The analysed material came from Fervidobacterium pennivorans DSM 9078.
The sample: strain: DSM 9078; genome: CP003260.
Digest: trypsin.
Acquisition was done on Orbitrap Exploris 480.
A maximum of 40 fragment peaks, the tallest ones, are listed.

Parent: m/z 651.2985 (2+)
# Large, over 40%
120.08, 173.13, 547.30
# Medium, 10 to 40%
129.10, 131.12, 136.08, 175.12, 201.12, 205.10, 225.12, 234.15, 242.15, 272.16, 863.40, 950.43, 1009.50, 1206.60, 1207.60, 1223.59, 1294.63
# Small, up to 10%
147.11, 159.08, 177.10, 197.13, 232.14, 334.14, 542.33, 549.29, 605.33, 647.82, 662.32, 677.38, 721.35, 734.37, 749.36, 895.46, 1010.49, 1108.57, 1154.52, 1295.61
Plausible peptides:
#1 FGFSNSDPFAGR 99%
Precursor error: -0.9 ppm
Explained intensity: 41%
From protein: DNA primase (dnaG, H9U9R6)
Position in protein: 173-184
Taxon: Fervidobacterium pennivorans
Measured neutral mass: 1300.582 Da
Order not shown by the fragments: P8-A10
Explained peaks:
- imm. F, 120.08
- y(5), 547.30
- y(9), 950.43
- y(8), 863.40
- b(2), 205.10
- y(1), 175.12
- y(7), 749.36
- y(6), 662.32
- y(11), 1154.52
- y(2), 232.14
- a(2), 177.10
Probably co-isolated: LQSAIFADVNSMKSDISK, 3+, precursor 652.00. Ions: y(1) 147.11, y(2) 234.15, b(2) 242.15, y(6) 677.38, y(8) 895.46, y(9) 1009.50, y(10) 1108.57, y(11) 1223.59, y(12) 1294.63